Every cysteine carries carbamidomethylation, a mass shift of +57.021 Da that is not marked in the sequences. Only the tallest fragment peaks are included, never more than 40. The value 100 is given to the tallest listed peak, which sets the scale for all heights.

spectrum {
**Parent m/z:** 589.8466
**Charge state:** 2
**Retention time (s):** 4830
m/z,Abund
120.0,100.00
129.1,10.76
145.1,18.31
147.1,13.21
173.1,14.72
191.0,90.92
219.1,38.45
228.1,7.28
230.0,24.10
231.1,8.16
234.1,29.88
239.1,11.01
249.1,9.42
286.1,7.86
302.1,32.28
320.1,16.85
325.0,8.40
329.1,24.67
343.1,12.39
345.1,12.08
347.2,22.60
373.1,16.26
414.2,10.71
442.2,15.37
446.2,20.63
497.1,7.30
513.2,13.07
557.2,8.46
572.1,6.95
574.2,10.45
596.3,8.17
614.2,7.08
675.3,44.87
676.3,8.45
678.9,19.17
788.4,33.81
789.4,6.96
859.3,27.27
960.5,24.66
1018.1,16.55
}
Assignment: AFTALTQVLSK (confidence 0.99)
Calculated mass: 1177.6707 Da | Precursor mass error: +6.8 ppm | Explained intensity: 71% | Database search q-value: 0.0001 | Observed mass: 1177.679 Da | Order not shown by the fragments: A1-F2
Fragment ions:
  120.0 immonium F
  129.1 y1-H2O
  147.1 y1
  191.0 a2
  219.1 b2
  234.1 y2
  302.1 b3-H2O
  320.1 b3
  329.1 y3-H2O or y6-H2O^2
  347.2 y3
  373.1 b4-H2O
  446.2 y4
  557.2 y5-NH3
  574.2 y5
  675.3 y6
  676.3 y6 13C
  788.4 y7
  789.4 y7 13C
  859.3 y8
  960.5 y9

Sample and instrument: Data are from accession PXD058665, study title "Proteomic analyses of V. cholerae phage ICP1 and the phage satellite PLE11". The study covers Vibrio cholerae O1 biovar El Tor str. N16961 and Vibrio phage ICP1_2006_E. Sample details: strain: ICP1_2006_Dha_E deltaCRISPR deltacas2-3; material: purified ICP1 virions; genotype: PLE-negative host; treatment: infection with ICP1_2006_Dha_E deltaCRISPR deltacas2-3 at MOI 2.5. Digestion protease: trypsin. These are HCD spectra acquired on Orbitrap Fusion Lumos. The fragment scans are low resolution (about ±0.5 m/z).